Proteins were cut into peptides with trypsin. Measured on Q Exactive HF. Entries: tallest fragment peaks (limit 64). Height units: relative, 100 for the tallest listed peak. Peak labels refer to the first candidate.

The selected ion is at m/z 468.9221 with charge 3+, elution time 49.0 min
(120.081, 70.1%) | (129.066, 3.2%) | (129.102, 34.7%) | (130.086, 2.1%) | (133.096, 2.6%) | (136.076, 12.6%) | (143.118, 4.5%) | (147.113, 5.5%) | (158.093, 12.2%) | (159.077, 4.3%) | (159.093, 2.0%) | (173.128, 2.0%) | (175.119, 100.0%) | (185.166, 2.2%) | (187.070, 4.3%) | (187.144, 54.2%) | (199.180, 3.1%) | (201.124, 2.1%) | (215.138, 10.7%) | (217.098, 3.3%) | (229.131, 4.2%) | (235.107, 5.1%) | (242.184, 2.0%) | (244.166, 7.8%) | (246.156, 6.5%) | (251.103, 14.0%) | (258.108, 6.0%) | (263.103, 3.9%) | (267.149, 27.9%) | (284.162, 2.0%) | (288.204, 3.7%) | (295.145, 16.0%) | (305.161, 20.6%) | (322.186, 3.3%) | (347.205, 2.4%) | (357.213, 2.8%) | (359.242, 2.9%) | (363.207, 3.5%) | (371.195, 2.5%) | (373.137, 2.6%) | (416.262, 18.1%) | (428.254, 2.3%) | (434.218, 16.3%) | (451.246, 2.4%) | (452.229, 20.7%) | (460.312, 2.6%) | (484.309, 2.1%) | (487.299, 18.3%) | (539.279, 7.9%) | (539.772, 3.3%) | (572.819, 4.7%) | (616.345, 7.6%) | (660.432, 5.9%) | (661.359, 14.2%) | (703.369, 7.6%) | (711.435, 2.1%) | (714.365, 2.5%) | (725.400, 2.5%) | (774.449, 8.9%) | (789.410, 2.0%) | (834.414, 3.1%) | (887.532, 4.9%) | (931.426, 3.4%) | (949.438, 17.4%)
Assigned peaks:
internal AG: 129.066
y1-NH3+: 158.093
y1+: 175.119
a2+: 187.144
b2+: 215.138
y2-NH3+: 229.131
internal LK: 242.184
y2+: 246.156
internal EAG: 258.108
internal LKD: 357.213
y3+: 359.242
internal EAGL: 371.195
y4+: 416.262
y5+: 487.299
y10++: 539.279
y6+: 616.345
y7+: 703.369
b7+: 789.410
y8+: 834.414
y9-H2O+: 931.426
y9+: 949.438
Sequences that fit:
1. TILKDMSEAGLAR: secure
Modified residues: none
Calculated mass: 1403.7442 Da
Mass error: +0.2 ppm
Explained intensity: 45%